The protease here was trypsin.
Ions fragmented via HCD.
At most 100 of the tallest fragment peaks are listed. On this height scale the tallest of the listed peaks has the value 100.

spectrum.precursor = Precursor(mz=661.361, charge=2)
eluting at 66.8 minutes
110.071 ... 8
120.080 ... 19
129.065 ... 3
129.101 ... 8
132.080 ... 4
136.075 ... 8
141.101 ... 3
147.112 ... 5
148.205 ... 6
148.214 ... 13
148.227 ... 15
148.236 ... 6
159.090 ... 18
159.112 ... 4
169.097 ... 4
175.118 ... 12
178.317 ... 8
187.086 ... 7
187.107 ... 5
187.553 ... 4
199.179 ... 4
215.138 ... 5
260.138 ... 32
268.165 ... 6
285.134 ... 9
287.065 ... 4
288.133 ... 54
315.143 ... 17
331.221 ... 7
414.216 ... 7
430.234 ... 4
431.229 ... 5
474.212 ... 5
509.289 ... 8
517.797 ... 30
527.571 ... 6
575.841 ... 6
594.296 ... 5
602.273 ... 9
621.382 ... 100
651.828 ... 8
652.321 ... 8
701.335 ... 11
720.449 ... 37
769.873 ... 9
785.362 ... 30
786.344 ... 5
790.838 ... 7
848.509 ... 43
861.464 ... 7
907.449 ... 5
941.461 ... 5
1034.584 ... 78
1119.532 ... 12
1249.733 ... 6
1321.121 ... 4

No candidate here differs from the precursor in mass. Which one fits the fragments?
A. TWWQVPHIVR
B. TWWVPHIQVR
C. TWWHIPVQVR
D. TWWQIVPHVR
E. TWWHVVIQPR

Pick A, TWWQVPHIVR.

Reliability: confident
Marked peaks: y1+ at 175.118; y5+ at 621.382; y6+ at 720.449; y7+ at 848.509; y8+ at 1034.584; y8++ at 517.797; b2+ at 288.133; b3+ at 474.212; b4+ at 602.273; b5+ at 701.335; y8-NH3++ at 509.289; a2+ at 260.138; WQ internal at 315.143; imm. H at 110.071; imm. W at 159.090